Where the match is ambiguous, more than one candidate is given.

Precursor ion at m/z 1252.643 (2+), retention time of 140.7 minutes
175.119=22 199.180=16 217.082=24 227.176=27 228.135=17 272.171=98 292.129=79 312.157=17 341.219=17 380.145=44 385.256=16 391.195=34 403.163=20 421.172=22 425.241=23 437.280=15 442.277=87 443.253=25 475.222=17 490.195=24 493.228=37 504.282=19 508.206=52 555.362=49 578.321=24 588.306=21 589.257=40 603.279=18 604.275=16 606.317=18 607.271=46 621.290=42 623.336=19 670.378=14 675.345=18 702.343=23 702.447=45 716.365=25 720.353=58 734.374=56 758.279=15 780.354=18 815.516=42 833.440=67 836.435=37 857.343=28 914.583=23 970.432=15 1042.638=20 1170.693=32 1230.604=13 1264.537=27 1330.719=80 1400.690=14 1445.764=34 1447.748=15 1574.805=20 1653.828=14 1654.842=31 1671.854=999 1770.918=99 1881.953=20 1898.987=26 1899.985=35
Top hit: ILSEYQVPEDC(+57.02)GAQVLFLGIPR
Estimated confidence: 99%
Mods: carbamidomethylation on C11; Calculated mass: 2503.2781 Da; Intensity explained: 81%; Bond coverage: 17 of 21; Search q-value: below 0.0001; From protein: Molybdopterin synthase catalytic subunit (moaE, O67928); Position in protein: 21-42; Measured neutral mass: 2503.271 Da; Residues whose order the peaks leave open: S3-E4, G12-A13, L16-F17
Fragment ions: [(1671.854, "y15+"), (1770.918, "y16+"), (272.171, "y2+"), (442.277, "y4+"), (1330.719, "y12+"), (292.129, "int(YQ)"), (833.440, "b7+"), (734.374, "b6+"), (508.206, "int(SEYQ)"), (555.362, "y5+"), (380.145, "int(SEY)"), (815.516, "y7+"), (836.435, "y15++"), (493.228, "int(LSEY)"), (1899.985, "y17+ isotope"), (1445.764, "y13+"), (391.195, "int(YQV)"), (1170.693, "y11+"), (1654.842, "y15-NH3+"), (227.176, "b2+"), (1898.987, "y17+"), (443.253, "b4+"), (716.365, "b6-H2O+"), (217.082, "int(SE)"), (578.321, "a5+"), (914.583, "y8+"), (425.241, "b4-H2O+"), (421.172, "int(EYQ)"), (175.119, "y1+"), (588.306, "b5-H2O+"), (1574.805, "y14+"), (403.163, "int(EYQ-H2O)"), (1881.953, "y17-NH3+"), (1042.638, "y9+"), (606.317, "b5+"), (228.135, "int(QV)"), (341.219, "int(QVL)"), (385.256, "y3+"), (199.180, "a2+"), (1653.828, "y15-H2O+")]

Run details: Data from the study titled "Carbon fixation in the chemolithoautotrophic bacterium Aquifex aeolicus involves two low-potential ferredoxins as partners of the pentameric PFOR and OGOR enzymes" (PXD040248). Sample organism: Aquifex aeolicus. Sample details: strain: VF5; material: cells; medium: SME mineral medium with thiosulfate under H2/CO2; time: late exponential phase; extract: total protein extract (5% SDS), S-Trap digestion. Enzymatic digestion was performed using trypsin. MS instrument: Q Exactive | fragmentation: HCD.